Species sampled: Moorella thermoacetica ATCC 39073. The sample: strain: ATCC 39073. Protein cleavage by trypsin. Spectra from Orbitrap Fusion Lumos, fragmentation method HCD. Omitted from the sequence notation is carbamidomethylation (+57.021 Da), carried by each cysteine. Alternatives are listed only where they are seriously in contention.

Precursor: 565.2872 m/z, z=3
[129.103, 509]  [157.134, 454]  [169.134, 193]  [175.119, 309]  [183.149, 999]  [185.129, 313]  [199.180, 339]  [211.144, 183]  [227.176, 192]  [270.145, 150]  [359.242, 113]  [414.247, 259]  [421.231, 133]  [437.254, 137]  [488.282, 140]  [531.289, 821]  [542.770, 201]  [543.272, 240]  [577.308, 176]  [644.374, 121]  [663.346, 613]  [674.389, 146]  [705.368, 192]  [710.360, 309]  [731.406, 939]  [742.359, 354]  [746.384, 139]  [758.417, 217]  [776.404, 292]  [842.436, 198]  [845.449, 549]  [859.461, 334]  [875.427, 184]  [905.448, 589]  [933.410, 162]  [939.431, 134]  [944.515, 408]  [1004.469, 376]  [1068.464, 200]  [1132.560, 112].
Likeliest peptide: PISSLKEEM(ox)PEVYR - 90%
Mods: oxidation on M9 | Mass error: +0.3 ppm
Peaks accounted for:
[129.103, 509] [?]  [157.134, 454] [?]  [169.134, 193] [?]  [175.119, 309] [y1]  [183.149, 999] [a2]  [185.129, 313] [?]  [199.180, 339] [?]  [211.144, 183] [b2]  [227.176, 192] [?]  [270.145, 150] [?]  [359.242, 113] [?]  [414.247, 259] [?]  [421.231, 133] [?]  [437.254, 137] [y3]  [488.282, 140] [?]  [531.289, 821] [?]  [542.770, 201] [?]  [543.272, 240] [?]  [577.308, 176] [?]  [644.374, 121] [?]  [663.346, 613] [y5]  [674.389, 146] [?]  [705.368, 192] [?]  [710.360, 309] [y12-CH4SO^2+]  [731.406, 939] [?]  [742.359, 354] [y12^2+]  [746.384, 139] [y6-CH4SO]  [758.417, 217] [?]  [776.404, 292] [?]  [842.436, 198] [?]  [845.449, 549] [?]  [859.461, 334] [?]  [875.427, 184] [y7-CH4SO]  [905.448, 589] [?]  [933.410, 162] [?]  [939.431, 134] [y7]  [944.515, 408] [?]  [1004.469, 376] [y8-CH4SO]  [1068.464, 200] [y8]  [1132.560, 112] [y9-CH4SO].